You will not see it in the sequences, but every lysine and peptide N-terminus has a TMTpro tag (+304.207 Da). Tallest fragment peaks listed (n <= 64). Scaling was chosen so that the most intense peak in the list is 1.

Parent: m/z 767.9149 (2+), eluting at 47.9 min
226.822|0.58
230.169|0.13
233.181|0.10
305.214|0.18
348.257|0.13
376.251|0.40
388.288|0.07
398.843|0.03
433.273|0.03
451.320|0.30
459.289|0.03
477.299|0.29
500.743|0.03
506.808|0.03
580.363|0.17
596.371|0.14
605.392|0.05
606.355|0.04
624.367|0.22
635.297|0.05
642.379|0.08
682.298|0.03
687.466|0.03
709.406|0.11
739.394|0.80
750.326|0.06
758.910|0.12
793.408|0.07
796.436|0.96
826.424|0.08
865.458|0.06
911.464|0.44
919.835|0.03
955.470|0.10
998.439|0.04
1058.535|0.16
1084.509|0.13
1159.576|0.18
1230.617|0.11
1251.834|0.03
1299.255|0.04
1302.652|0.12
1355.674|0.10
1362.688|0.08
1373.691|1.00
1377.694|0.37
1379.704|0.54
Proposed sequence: ATFN[Deamidated]SEEK - 0.99
Modifications: deamidation on N4
Formula: C55[13C]14H109N11[15N]4O23
Monoisotopic mass: 1533.8172 Da
Intensity explained: 56%
Bonds covered: 7 of 7
Stretches of unproven order: none
Interpreted peaks:
y4: 796.44
b4: 739.39
y5: 911.46
b1: 376.25
y1: 451.32
b2: 477.30
b3: 624.37
y7: 1159.58
whole tag: 305.21
y2: 580.36
y6: 1058.54
a3: 596.37
a1: 348.26
b7: 1084.51
precursor-H2O++: 758.91
y3: 709.41
b6: 955.47
b5: 826.42
b3-H2O: 606.36
b2-H2O: 459.29

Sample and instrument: Protease for the digest: trypsin. What were the spectra measured on? Orbitrap Fusion Lumos.